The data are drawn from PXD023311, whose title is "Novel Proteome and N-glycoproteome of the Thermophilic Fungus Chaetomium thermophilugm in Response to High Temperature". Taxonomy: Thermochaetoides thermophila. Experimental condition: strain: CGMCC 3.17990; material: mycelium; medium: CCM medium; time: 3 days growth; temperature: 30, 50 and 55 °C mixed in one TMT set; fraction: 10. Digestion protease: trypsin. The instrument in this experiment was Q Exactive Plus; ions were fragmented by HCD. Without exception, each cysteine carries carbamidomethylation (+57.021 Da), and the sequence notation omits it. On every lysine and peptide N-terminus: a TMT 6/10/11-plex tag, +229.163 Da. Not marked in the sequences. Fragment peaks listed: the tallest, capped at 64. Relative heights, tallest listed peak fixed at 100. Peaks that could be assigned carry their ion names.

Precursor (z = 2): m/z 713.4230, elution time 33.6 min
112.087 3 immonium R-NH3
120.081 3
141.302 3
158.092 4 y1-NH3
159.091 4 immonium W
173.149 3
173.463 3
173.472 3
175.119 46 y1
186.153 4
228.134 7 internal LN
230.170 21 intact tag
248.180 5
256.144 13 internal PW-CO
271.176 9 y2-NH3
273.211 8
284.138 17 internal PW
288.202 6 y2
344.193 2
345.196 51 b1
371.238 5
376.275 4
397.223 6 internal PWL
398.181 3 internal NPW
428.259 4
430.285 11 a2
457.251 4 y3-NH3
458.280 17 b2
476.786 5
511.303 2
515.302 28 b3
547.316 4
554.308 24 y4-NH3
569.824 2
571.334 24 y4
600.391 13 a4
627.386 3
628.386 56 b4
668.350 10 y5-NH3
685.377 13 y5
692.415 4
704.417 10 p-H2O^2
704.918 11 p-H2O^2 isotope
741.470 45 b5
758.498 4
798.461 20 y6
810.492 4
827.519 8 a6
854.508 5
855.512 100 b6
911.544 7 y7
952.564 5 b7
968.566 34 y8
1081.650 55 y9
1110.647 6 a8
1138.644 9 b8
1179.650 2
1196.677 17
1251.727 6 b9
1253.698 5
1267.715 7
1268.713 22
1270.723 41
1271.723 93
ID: DLGILNPWLR
Confidence: very strong
Modifications: only the fixed ones
Chemical formula: C64[13C]4H109N16[15N]O16
Calculated mass: 1424.8343 Da
Precursor error: -2.0 ppm
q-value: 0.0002
Taxon: Chaetomium thermophilum